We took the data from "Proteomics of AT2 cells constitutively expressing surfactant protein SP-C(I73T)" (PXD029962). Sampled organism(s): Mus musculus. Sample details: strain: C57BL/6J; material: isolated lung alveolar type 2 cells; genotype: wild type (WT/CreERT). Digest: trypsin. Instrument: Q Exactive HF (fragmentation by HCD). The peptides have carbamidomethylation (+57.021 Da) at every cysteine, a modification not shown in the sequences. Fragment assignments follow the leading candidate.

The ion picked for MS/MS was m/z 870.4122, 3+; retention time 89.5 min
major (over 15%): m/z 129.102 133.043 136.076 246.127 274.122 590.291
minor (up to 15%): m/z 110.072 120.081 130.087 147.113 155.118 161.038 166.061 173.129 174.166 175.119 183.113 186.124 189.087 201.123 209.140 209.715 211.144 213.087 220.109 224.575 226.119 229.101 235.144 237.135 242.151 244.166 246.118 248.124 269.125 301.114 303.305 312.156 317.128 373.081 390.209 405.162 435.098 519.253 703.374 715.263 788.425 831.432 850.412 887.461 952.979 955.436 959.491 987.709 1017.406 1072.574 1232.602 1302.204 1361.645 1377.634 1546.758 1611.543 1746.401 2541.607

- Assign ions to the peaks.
  246.127 (a2); 274.122 (b2); 590.291 (y5); 133.043 (a1); 175.119 (y1); 959.491 (y8); 1546.758 (y13); 519.253 (y4); 1361.645 (y11); 1232.602 (y10); 703.374 (y6); 831.432 (y7); 405.162 (b3); 201.123 (internal-SL); 390.209 (y3); 183.113 (internal-SL-H2O); 1072.574 (y9); 317.128 (internal-MGQ); 189.087 (internal-TS); 186.124 (internal-GK); 173.129 (internal-SL-CO); 952.979 (y17^2); 301.114 (internal-GQD); 242.151 (internal-IQ)

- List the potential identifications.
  {"CIMGQDGTSLGKECIQQLAENTR": "99%"}